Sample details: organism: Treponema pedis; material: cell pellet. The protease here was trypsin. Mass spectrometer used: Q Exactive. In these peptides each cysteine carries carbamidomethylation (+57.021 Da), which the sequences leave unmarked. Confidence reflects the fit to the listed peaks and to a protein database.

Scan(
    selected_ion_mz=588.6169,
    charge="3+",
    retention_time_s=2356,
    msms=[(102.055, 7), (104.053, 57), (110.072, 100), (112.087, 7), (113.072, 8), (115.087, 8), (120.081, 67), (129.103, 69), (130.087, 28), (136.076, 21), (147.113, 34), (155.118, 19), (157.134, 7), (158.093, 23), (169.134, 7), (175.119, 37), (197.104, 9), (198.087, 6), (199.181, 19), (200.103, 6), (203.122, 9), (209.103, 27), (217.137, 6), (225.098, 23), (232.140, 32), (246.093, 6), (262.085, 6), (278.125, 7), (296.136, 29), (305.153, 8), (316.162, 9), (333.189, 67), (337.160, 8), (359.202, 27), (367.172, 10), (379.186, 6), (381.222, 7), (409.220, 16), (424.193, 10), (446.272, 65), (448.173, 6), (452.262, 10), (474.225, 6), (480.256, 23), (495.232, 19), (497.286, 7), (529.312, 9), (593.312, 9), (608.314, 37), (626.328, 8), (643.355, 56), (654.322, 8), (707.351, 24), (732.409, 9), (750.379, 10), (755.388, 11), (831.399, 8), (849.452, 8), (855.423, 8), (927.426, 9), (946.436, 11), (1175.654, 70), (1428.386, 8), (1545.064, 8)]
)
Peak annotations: 175.119 is y1 +R | 232.140 is y2 +G | 333.189 is y3 +T | 446.272 is y4 +L | 593.312 is y5 +M[Oxidation] | 707.351 is y6 +N | 409.220 is b4 | 480.256 is b5 +A | 608.314 is b6 +Q | 755.388 is b7 +F | 158.093 is y1-NH3 | 316.162 is y3-NH3 | 529.312 is y5-CH4SO | 643.355 is y6-CH4SO | 157.134 is a2 | 381.222 is a4 | 452.262 is a5 | 197.104 is internal SH-CO | 200.103 is internal AQ | 209.103 is internal HA | 225.098 is internal SH | 246.093 is internal MN | 262.085 is internal NM[Oxidation] | 278.125 is internal ASH-H2O | 296.136 is internal ASH | 337.160 is internal HAQ | 367.172 is internal ASHA | 424.193 is internal SHAQ | 104.053 is M immonium | 110.072 is H immonium | 112.087 is R-NH3 immonium | 120.081 is F immonium
Top candidate: IASHAQFNGMNM[Oxidation]LTGR (prob. 0.98)
Formula: C73H118N24O23S2 | Cleavages seen: 10 of 15 | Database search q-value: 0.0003 | Measured neutral mass: 1762.829 Da | Stretches of unproven order: I1-H4, N8-M10